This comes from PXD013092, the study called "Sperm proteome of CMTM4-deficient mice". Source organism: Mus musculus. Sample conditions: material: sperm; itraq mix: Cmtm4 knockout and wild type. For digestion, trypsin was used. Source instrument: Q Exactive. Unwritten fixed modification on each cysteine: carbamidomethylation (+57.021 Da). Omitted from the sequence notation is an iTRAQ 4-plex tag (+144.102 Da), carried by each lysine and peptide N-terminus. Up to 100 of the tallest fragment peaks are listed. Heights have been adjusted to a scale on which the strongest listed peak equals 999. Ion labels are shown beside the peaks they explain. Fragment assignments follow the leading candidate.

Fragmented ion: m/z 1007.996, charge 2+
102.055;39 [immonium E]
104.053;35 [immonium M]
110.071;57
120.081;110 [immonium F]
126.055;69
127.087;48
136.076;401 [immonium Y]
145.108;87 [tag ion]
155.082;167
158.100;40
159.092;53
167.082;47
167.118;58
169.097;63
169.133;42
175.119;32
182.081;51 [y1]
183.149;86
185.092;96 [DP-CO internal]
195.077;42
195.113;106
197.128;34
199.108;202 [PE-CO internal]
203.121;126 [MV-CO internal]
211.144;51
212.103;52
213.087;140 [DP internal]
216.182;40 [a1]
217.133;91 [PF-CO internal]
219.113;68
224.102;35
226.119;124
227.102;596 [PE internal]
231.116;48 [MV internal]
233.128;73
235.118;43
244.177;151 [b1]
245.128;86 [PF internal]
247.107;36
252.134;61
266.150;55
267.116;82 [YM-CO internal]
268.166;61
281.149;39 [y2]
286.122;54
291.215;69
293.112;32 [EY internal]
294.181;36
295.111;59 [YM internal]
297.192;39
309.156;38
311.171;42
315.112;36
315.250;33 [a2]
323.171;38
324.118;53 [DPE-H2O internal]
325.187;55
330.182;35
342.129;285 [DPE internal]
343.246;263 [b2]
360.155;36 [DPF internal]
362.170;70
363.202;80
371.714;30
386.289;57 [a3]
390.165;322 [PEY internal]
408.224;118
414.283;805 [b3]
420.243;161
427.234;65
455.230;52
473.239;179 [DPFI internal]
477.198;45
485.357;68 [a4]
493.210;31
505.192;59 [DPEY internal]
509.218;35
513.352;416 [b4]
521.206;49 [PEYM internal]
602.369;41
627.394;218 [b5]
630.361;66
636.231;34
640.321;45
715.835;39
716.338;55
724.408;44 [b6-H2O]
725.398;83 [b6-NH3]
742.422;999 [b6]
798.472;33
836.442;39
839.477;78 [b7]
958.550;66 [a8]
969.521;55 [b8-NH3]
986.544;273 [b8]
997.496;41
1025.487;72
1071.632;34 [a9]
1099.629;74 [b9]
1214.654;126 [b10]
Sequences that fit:
  VVAVNDPFIDPEYMVY - 99%
PTMs: only the fixed ones; Theoretical neutral mass: 2013.9880 Da; Bonds covered: 12 of 15; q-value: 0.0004; Peptide ends: one end was not made by the enzyme